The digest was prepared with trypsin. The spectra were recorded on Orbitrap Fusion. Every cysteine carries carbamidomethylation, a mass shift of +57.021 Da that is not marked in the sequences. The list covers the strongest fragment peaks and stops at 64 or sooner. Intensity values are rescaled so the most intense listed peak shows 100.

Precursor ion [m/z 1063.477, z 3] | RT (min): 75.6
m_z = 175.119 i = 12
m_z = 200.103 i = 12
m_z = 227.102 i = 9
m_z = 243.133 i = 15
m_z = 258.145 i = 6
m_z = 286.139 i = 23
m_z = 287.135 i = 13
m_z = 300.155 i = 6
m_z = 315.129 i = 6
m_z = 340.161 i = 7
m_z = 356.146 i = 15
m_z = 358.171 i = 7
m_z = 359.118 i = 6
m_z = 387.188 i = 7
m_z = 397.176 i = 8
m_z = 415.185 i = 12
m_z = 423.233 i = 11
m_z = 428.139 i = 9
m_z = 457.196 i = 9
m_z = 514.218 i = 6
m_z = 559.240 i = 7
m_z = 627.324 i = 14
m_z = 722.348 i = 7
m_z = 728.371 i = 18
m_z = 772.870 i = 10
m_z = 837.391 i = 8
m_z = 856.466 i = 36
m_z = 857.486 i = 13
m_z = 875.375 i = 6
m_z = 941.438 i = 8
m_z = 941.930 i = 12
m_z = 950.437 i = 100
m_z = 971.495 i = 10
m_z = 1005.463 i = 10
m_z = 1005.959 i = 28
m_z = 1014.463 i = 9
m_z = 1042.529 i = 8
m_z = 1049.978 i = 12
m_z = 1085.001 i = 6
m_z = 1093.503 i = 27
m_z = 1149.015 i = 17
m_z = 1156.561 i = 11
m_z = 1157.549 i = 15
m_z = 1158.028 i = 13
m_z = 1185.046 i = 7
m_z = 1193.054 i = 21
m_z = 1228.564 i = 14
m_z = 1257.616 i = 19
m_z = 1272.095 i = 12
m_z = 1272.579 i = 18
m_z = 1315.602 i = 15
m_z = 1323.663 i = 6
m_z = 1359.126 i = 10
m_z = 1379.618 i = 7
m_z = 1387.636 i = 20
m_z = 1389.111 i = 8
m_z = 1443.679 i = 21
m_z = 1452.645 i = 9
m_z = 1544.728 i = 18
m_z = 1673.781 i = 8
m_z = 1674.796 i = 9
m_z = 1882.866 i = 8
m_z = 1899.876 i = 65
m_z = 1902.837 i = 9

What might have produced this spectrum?
1) GDIEGSSSAAQSAQPEETGETNADKTGFFTR (99%)

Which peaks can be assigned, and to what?
175.12 -> y1 | 423.23 -> y3 | 627.32 -> y5 | 728.37 -> y6 | 856.47 -> y7 | 971.50 -> y8 | 1042.53 -> y9 | 1156.56 -> y10 | 1257.62 -> y11 | 1443.68 -> y13 | 722.35 -> y13^2+ | 1544.73 -> y14 | 772.87 -> y14^2+ | 1673.78 -> y15 | 837.39 -> y15^2+ | 1899.88 -> y17 | 950.44 -> y17^2+ | 1014.46 -> y18^2+ | 1049.98 -> y19^2+ | 1093.50 -> y20^2+ | 1157.55 -> y21^2+ | 1193.05 -> y22^2+ | 1228.56 -> y23^2+ | 1272.10 -> y24^2+ | 1315.60 -> y25^2+ | 1359.13 -> y26^2+ | 1387.64 -> y27^2+ | 286.14 -> b3 | 415.19 -> b4 | 559.24 -> b6 | 875.38 -> b10 | 1882.87 -> y17-17 | 941.44 -> y17-18^2+ | 941.93 -> y17-17^2+ | 1005.46 -> y18-18^2+ | 1005.96 -> y18-17^2+ | 1085.00 -> y20-17^2+ | 1149.02 -> y21-17^2+ | 397.18 -> b4-18 | 258.15 -> a3 | 387.19 -> a4 | 200.10 -> internal-AQ | 227.10 -> internal-PE | 243.13 -> internal-IE | 287.14 -> internal-AQS | 300.16 -> internal-IEG | 356.15 -> internal-PEE | 358.17 -> internal-SAAQ | 457.20 -> internal-PEET | 1674.80 -> y15 isotope

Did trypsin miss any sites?
Uncut after K25; total 1.

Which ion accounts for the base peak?
The peak at m/z 950.437 belongs to y17^2+, i.e. the last 17 residues (PEETGETNADKTGFFTR), charge 2+.

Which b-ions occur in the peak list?
b3, b4, b6 and b10.